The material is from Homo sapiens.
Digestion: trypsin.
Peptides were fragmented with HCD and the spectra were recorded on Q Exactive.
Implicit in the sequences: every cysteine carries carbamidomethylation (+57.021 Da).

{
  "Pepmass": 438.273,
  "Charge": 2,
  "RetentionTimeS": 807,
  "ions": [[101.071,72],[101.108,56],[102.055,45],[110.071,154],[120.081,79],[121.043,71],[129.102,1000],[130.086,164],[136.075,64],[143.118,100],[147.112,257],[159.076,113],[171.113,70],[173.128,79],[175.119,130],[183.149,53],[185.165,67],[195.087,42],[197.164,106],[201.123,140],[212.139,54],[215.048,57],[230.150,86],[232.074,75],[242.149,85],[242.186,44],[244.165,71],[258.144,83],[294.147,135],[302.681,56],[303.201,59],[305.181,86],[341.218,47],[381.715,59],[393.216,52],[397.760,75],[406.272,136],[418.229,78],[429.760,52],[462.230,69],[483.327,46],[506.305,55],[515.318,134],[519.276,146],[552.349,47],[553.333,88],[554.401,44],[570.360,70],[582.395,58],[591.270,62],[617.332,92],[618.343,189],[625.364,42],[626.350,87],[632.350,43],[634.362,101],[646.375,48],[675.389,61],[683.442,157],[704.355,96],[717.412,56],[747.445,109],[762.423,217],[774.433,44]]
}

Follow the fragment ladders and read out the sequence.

From precursor m/z 438.273 and charge 2+, the neutral mass comes to 874.531 Da.

Reading the y ions from the C-terminus, with water plus a proton (19.018) as the start:
y1 147.112: +128.094 = K
y2 294.147: +147.035 = M(+15.99)
y3 393.216: +99.069 = V
y4 506.305: +113.089 = L/I
y5 634.362: +128.057 = Q
y6 747.445: +113.083 = L/I
What remains between the final y ion and the whole peptide (MH+)? 128.09 = K

b ladder, read from the N-terminal end, beginning with a proton (1.007):
b2 242.186: +241.179 = a gap (could be K + L/I, in either order)
b4 483.327: +241.141 = a gap (could be L/I + Q, in either order)
b5 582.395: +99.068 = V
Subtract the last b ion from the whole peptide (MH+, less water): 275.13 = a gap (could be F + Q, or K + M(+15.99), in either order)

With a calculated mass of 874.531 Da, KIQLVM[+15.9949]K is the matched peptide. The mass differences alone cannot distinguish L from I.

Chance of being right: 0.99
Annotated peaks:
| m/z | ion |
|---|---|
| 147.11 | y1 +K |
| 294.15 | y2 +M[+15.9949] |
| 393.22 | y3 +V |
| 506.31 | y4 +L |
| 634.36 | y5 +Q |
| 747.45 | y6 +I |
| 242.19 | b2 +KI |
| 483.33 | b4 +QL |
| 582.40 | b5 +V |
| 129.10 | y1-H2O |
| 130.09 | y1-NH3 |
| 230.15 | y2-CH4SO |
| 570.36 | y5-CH4SO |
| 617.33 | y5-NH3 |
| 683.44 | y6-CH4SO |
| 101.11 | a1 |
| 554.40 | a5 |
| 406.27 | p-CH4SO++ |
| 429.76 | p-NH3++ |
| 101.07 | imm. Q |